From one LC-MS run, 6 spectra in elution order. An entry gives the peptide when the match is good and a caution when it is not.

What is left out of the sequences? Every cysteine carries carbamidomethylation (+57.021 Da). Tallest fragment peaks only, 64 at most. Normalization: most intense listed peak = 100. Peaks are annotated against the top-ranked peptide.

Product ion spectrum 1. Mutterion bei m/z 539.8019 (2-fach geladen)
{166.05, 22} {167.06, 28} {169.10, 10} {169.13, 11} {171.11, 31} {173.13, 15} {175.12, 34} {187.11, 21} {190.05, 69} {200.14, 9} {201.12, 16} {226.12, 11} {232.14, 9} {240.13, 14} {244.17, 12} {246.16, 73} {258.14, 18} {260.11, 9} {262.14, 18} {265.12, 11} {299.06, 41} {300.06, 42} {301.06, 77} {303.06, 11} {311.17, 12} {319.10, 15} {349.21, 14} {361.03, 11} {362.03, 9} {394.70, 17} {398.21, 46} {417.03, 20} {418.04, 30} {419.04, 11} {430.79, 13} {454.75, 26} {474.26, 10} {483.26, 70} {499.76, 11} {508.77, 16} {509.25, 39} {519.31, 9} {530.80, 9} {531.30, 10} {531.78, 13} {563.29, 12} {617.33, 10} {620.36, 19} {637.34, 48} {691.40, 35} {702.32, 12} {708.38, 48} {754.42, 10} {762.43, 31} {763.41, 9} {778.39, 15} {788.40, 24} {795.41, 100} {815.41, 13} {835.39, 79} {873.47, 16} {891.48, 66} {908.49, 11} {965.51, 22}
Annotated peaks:
- 171.11: b2
- 175.12: y1
- 232.14: y2
- 240.13: internal GLS-H2O
- 258.14: internal GLS
- 398.21: y7^2
- 454.75: y8^2
- 474.26: y9-H2O^2
- 483.26: y9^2
- 509.25: y4
- 530.80: p-H2O^2
- 637.34: y5
- 708.38: y6
- 778.39: y7-NH3
- 795.41: y7
- 891.48: y8-NH3
- 908.49: y8
- 965.51: y9
Best match: LGLSAKNYGR
Est. probability: 99%
Alternatives: none
Mods: none
Monoisotopic mass: 1077.5931 Da
Intensity explained: 38%
Bonds covered: 8 of 9

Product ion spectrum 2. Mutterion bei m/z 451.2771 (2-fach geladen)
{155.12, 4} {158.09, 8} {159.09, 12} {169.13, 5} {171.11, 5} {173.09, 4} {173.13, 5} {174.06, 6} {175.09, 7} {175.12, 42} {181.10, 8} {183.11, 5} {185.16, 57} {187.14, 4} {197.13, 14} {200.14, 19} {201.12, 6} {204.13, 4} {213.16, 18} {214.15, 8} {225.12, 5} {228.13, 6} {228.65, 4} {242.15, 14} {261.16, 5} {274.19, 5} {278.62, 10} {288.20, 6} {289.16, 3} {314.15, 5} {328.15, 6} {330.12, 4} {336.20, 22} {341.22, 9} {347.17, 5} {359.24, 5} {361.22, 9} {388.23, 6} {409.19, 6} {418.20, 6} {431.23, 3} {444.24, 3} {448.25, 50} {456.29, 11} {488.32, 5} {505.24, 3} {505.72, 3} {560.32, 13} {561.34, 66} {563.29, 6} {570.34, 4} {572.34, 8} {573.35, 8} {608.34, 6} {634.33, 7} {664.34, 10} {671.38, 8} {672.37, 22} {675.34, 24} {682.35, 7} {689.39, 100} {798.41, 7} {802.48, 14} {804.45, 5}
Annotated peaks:
- 158.09: y1-NH3
- 173.13: internal IS-CO
- 175.12: y1
- 183.11: internal IS-H2O
- 185.16: a2
- 201.12: internal IS
- 213.16: b2
- 214.15: internal LQ-CO
- 242.15: internal LQ
- 274.19: y2
- 336.20: y6-H2O^2
- 341.22: b3
- 361.22: y3
- 431.23: y4-NH3
- 448.25: y4
- 561.34: y5
- 671.38: y6-H2O
- 672.37: y6-NH3
- 689.39: y6
- 802.48: y7
Best match: VLQISSVR
Est. probability: 99%
Alternatives: none
Mods: none
Monoisotopic mass: 900.5393 Da
Intensity explained: 61%
Bonds covered: 7 of 7
Source protein: Tudor domain-containing protein 3 (LOC104223054, A0A1U7WEP6)

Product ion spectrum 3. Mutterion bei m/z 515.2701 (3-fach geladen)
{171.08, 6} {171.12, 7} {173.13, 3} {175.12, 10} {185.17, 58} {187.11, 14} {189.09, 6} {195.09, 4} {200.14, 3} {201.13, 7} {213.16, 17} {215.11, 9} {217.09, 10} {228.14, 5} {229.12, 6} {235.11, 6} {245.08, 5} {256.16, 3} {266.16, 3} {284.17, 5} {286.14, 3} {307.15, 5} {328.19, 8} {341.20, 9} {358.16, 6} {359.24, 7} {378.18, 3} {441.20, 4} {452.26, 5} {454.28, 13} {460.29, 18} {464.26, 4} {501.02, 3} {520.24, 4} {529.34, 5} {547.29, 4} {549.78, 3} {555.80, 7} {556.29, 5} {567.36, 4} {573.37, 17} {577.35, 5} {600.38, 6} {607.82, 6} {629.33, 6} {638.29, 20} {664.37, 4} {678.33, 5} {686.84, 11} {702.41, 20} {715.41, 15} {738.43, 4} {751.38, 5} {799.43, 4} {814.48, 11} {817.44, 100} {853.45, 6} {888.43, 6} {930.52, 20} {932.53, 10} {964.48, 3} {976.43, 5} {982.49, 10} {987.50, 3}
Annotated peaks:
- 189.09: a2
- 217.09: b2
- 307.15: y2
- 378.18: y3
- 549.78: y9-NH3^2
- 607.82: y10^2
- 638.29: y5
- 664.37: y11^2
- 751.38: y6
- 888.43: y7
- 987.50: y8
Best match: TDIVQVHIPYACK
Est. probability: 90%
Alternatives: none
Mods: only the fixed ones
Monoisotopic mass: 1542.7864 Da
Intensity explained: 12%
Bonds covered: 8 of 12
Likely interfering peptide: VLDELTLAR (2+, m/z 515.30): b3 328.19, y3 359.24, y4 460.29, y5 573.37, y6 702.41, y7 817.44, y8 930.52

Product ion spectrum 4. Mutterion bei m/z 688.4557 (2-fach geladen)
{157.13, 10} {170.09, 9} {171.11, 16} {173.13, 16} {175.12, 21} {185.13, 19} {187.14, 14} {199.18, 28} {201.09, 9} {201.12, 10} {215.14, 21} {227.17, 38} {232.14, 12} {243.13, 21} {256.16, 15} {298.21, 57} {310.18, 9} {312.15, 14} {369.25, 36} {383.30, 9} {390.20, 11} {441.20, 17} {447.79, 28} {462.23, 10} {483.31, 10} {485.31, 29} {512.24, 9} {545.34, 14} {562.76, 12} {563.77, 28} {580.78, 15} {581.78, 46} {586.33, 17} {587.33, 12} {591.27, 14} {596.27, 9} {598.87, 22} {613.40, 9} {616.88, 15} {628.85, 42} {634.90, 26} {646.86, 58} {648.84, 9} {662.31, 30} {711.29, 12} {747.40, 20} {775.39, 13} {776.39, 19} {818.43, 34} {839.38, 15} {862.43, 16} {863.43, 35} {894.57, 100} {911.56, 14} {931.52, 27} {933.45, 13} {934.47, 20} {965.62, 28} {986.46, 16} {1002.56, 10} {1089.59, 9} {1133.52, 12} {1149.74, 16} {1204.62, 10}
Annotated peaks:
- 199.18: a2
- 227.17: b2
- 256.16: internal ALA
- 298.21: b3
- 369.25: internal LALA
- 447.79: y9^2
- 483.31: y10^2
- 485.31: y5
- 613.40: y6
- 894.57: y9
- 965.62: y10
- 1149.74: y12
Best match: LLALAPIAKPLAGK
Est. probability: 70%
Alternatives: LLAIAPIAKPLAGK (20%)
The sequence fits with Ile and with Leu.

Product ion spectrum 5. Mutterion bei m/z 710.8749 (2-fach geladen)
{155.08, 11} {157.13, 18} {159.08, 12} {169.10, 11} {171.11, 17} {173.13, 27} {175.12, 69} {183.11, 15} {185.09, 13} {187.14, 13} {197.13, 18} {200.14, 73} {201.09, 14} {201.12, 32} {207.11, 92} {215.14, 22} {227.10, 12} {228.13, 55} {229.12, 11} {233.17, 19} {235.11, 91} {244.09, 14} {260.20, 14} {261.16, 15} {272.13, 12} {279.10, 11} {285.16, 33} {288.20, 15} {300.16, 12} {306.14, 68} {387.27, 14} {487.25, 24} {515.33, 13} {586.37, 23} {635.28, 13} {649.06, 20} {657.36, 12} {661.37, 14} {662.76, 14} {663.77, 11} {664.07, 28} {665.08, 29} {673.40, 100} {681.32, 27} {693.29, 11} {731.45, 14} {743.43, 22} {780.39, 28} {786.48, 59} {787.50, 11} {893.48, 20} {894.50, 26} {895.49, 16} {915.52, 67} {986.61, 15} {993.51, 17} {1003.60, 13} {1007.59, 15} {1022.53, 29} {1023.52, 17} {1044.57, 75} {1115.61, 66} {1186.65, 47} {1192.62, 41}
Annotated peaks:
- 159.08: internal SA
- 173.13: internal IS-CO
- 175.12: y1
- 183.11: internal IS-H2O
- 200.14: internal QV-CO
- 201.09: internal AE
- 201.12: internal IS
- 207.11: a2
- 228.13: internal QV
- 235.11: b2
- 272.13: internal AAE
- 288.20: y2
- 306.14: b3
- 387.27: y3
- 515.33: y4
- 586.37: y5
- 673.40: y6
- 786.48: y7
- 915.52: y8
- 1044.57: y9
- 1115.61: y10
- 1186.65: y11
Best match: SFAAEEISAQVLR
Est. probability: 99%
Alternatives: none
Mods: none
Monoisotopic mass: 1419.7358 Da
Intensity explained: 58%
Bonds covered: 11 of 12

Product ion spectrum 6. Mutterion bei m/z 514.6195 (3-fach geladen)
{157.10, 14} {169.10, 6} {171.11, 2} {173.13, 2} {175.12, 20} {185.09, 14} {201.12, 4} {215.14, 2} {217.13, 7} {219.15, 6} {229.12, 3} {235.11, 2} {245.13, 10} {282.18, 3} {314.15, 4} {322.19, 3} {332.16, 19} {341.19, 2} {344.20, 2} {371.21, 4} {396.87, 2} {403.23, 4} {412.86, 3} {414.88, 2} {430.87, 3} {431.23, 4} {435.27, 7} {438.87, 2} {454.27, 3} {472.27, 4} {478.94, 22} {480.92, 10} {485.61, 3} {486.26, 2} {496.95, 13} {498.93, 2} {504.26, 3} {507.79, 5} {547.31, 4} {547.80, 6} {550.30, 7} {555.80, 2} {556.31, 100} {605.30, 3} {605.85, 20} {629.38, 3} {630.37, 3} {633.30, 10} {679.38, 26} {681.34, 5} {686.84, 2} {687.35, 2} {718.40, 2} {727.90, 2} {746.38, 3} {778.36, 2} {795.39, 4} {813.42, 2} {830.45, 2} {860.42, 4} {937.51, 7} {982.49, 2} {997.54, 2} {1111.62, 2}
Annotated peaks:
- 157.10: a2
- 169.10: internal PA
- 175.12: y1
- 185.09: b2
- 217.13: internal PF-CO
- 245.13: internal PF
- 282.18: internal PAL
- 314.15: b3-H2O
- 332.16: b3
- 344.20: internal PFV
- 403.23: a4
- 431.23: b4
- 472.27: y8^2
- 485.61: y13^3
- 507.79: y9^2
- 547.31: y10-H2O^2
- 547.80: y10-NH3^2
- 556.31: y10^2
- 605.85: y11^2
- 630.37: y5
- 679.38: y12^2
- 727.90: y13^2
- 813.42: y7-NH3
- 830.45: y7
- 997.54: y9-NH3
- 1111.62: y10
Best match: SPFVPALAEALRDR
Est. probability: 99%
Alternatives: none
Mods: none
Monoisotopic mass: 1540.8362 Da
Intensity explained: 64%
Bonds covered: 9 of 13

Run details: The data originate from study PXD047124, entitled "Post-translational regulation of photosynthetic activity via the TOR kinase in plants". Sampled organism(s): Nicotiana benthamiana. Conditions of this sample: material: leaf; treatment: AZD-8055 (TOR inhibitor); dose: 10 µM. Digestion protease: trypsin. Instrument = Q Exactive; fragmentation = HCD.